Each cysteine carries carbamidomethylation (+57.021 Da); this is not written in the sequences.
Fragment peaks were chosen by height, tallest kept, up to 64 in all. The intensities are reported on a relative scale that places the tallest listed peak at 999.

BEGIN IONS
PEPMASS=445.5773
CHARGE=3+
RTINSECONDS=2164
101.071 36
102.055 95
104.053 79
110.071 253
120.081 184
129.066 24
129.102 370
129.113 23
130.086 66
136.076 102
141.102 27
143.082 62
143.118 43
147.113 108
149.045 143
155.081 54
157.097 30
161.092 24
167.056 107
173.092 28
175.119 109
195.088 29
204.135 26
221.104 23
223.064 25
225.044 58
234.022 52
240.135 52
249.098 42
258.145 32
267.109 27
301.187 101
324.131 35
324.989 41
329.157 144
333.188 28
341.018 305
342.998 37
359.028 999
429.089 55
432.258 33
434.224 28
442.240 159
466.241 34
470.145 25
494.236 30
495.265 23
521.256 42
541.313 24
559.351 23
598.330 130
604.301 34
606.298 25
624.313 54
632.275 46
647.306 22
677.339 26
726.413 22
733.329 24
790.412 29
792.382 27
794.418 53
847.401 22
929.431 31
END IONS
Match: RGDIVGIEGHPGK (99%)
Modifications: none | Measured neutral mass: 1333.710 Da
Labelled peaks:
* 129.102 = y1-H2O+
* 110.071 = immonium H
* 442.240 = b4+
* 329.157 = b3+
* 598.330 = b6+
* 147.113 = y1+
* 301.187 = y3+
* 102.055 = immonium E
* 130.086 = y1-NH3+
* 624.313 = y6+
* 794.418 = y8+
* 324.131 = internal EGH
* 204.135 = y2+
* 606.298 = y6-H2O+
* 541.313 = b5+
* 129.113 = a1+
* 495.265 = y5+

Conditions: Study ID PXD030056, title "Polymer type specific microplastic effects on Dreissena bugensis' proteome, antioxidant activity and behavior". This one is from Dreissena rostriformis bugensis. Recorded for this sample: material: digestive gland. Protease: trypsin. Run on Q Exactive HF-X.